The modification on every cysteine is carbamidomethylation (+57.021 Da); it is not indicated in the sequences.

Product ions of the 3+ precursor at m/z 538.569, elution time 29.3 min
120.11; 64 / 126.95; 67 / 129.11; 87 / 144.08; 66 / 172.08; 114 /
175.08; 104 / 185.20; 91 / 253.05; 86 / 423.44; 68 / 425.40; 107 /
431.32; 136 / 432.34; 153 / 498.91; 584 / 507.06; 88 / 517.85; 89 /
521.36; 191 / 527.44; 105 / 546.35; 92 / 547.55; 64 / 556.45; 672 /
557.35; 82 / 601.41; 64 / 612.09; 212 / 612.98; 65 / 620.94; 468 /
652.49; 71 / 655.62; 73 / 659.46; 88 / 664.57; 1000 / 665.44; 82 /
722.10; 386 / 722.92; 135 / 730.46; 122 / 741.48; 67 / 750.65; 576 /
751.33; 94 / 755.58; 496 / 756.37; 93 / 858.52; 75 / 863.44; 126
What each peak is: 120.11: F immonium, 172.08: b2, 175.08: y1, 425.40: y6^2, 431.32: y3, 498.91: y7^2, 546.35: y4, 556.45: y8^2, 620.94: y9^2, 664.57: y10^2, 722.10: y11^2, 741.48: y12-18^2, 750.65: y12^2
Best candidate: NGDSEDFFRDQQR
Probability correct: 99%
Mods: none
Formula: C66H96N22O26
Calculated monoisotopic mass: 1612.6866 Da
Intensity explained: 59%
Bonds covered: 10 of 12
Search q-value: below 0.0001
Taxon: Toxoplasma gondii
Stretches of unproven order: F8-R9

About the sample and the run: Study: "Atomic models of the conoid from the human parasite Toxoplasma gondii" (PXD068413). organism=Toxoplasma gondii. Proteolysis was carried out with trypsin. Analysis was carried out on Orbitrap Eclipse. Fragment m/z values are accurate only to about 0.5.